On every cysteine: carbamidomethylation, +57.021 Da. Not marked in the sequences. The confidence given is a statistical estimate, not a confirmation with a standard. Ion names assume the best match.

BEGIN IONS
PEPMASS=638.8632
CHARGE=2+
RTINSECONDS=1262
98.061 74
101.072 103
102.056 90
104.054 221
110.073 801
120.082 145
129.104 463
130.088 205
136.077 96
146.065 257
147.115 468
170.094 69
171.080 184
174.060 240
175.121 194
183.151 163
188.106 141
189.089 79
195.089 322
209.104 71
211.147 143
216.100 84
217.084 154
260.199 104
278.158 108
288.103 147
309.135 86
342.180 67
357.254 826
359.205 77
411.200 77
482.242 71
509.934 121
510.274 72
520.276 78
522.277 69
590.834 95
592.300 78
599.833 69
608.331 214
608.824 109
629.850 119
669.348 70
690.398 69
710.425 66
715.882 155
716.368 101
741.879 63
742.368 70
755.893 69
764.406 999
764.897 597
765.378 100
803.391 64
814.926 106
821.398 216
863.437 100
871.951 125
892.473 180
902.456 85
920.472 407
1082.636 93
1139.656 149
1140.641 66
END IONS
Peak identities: 147.115 y1, 260.199 y2, 357.254 y3, 1082.636 y12, 1139.656 y13, 195.089 b2, 309.135 b4, 592.300 b7, 821.398 b10, 411.200 b10^2, 920.472 b11, 129.104 y1-H2O, 130.088 y1-NH3, 803.391 b10-H2O, 902.456 b11-H2O, 892.473 a11, 629.850 precursor-H2O^2, 110.073 Imm-H
Candidates, best first:
1. HGGGPSVTAGVPLK [confident, 99%]
PTMs: none
Monoisotopic mass: 1275.6935 Da
Bond coverage: 8 of 13
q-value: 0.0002
Protein match: Monofunctional C1-tetrahydrofolate synthase, mitochondrial (MTHFD1L, Q6UB35)
Protein positions: 750-763
Observed mass: 1275.712 Da
Termini: one end was not made by the enzyme

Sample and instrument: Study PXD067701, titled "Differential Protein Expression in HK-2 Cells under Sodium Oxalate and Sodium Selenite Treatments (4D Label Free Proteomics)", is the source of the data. Derived from Homo sapiens. Sample conditions: strain: HK-2; material: cells. Protease: trypsin. Data were collected with HCD fragmentation on Q Exactive.